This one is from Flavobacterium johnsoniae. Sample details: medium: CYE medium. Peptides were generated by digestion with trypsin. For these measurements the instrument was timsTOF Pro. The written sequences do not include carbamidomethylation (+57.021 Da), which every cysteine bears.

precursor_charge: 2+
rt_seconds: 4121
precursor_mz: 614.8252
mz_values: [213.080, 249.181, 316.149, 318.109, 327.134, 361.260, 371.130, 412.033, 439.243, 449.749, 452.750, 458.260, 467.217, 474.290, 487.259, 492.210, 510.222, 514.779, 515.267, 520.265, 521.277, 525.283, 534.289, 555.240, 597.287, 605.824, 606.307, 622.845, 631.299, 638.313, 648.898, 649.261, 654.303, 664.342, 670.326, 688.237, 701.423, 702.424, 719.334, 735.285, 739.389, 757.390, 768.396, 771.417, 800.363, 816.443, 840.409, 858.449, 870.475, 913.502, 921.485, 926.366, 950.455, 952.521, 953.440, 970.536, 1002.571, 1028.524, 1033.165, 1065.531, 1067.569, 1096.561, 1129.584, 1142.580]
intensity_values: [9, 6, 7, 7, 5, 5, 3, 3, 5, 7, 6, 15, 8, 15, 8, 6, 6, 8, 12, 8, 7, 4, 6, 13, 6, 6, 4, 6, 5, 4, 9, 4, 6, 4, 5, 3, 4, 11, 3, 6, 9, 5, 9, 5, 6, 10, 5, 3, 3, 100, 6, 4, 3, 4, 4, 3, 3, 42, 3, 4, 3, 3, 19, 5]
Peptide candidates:
- VTDPDNIDVLK	very high, 99%
Formula: C53H89N13O20
Theoretical neutral mass: 1227.6347 Da
Precursor error: +0.9 ppm
Matched intensity: 43%
Bonds covered: 6 of 10
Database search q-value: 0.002
Taxon: Flavobacterium johnsoniae
Measured neutral mass: 1227.636 Da
Order taken from the database: N6-I7, D8-K11
Annotated peaks: {"913.502": "y8", "1028.524": "y9", "1129.584": "y10", "474.290": "y4", "555.240": "int. PDNID", "816.443": "y7", "316.149": "b3", "605.824": "p-H2O++", "510.222": "b5-H2O", "606.307": "p-NH3++", "701.423": "y6"}